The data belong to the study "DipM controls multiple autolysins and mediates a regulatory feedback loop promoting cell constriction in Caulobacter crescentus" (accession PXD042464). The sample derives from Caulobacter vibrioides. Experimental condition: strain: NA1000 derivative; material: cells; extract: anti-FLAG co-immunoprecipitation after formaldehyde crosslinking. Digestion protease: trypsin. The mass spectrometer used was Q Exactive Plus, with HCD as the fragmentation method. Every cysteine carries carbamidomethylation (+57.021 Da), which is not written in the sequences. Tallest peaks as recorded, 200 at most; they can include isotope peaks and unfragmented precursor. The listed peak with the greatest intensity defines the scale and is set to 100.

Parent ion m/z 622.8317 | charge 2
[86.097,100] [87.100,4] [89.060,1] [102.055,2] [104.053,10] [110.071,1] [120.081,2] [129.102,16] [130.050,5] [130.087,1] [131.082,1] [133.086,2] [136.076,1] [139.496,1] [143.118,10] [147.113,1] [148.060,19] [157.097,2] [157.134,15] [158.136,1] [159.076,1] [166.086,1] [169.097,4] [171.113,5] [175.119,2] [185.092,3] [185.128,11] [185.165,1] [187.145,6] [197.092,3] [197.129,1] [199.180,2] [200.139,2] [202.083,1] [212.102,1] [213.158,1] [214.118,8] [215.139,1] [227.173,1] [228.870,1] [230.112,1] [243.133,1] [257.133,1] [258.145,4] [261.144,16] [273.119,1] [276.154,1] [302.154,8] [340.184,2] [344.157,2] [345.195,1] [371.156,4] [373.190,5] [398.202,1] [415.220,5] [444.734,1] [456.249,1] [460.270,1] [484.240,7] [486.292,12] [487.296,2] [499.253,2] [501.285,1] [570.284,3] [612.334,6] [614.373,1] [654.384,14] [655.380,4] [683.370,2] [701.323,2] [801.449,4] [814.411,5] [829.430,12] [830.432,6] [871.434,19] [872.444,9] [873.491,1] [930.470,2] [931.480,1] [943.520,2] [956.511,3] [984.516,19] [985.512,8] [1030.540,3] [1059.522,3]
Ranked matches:
* GLMAKPSGEIIE, very high
Mods: none
Molecular formula: C54H93N13O18S
Theoretical neutral mass: 1243.6482 Da
Intensity explained: 57%
Backbone bonds with an ion: 7 of 11
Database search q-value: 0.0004
Protein: DNA-directed RNA polymerase subunit beta' (rpoC, Q9AAU1)
Peptide ends: one end was not made by the enzyme
Stretches of unproven order: G1-L2, P6-E9
Ion assignments: imm L/I 86.097, imm L/I isotope 87.100, imm E 102.055, imm M 104.053, y(1)-H2O 130.050, a(2) 143.118, y(1) 148.060, internal PS-CO 157.097, b(2) 171.113, internal PS 185.092, internal II-CO 199.180, internal AK 200.139, internal II 227.173, y(2)-H2O 243.133, y(2) 261.144, b(3) 302.154, a(4) 345.195, internal PSGE 371.156, b(4) 373.190, internal PSGEI 484.240, b(5) 501.285, b(9) 871.434, b(9) isotope 872.444, b(10) 984.516, b(10) isotope 985.512